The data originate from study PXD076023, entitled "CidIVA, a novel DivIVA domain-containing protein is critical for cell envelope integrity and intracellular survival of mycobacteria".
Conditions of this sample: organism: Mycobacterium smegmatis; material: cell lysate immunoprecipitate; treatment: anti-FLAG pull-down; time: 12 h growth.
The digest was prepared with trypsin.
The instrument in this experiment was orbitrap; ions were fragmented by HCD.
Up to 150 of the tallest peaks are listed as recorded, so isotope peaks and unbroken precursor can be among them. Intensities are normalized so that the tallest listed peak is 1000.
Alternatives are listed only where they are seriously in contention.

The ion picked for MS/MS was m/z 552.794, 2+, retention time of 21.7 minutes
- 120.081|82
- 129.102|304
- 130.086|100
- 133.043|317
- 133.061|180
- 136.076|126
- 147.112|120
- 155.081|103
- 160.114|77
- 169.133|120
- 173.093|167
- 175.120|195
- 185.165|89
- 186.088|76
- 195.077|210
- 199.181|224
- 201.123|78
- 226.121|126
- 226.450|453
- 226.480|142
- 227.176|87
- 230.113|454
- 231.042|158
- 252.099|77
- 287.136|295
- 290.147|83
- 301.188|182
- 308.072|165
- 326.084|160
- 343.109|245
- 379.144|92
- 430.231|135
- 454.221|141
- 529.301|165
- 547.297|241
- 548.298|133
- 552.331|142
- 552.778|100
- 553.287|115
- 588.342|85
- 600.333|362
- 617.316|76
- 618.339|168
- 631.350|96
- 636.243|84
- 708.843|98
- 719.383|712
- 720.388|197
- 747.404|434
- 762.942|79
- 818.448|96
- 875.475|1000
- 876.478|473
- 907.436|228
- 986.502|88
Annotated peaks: y1 +R (175.12), y5 (547.30), y6 +A (618.34), y7 +T (719.38), y8 +V (818.45), y9 +G (875.48), b2 +TQ (230.11), b3 +G (287.14), y10-NH3 (986.50), int. PAG (226.12), imm. F (120.08), y5 13C (548.30), y7 13C (720.39), y9 13C (876.48)
Top hit: TQGVTAPAGFR (prob. 99%)
Chemical formula: C48H77N15O15 | Precursor neutral mass: 1103.573 Da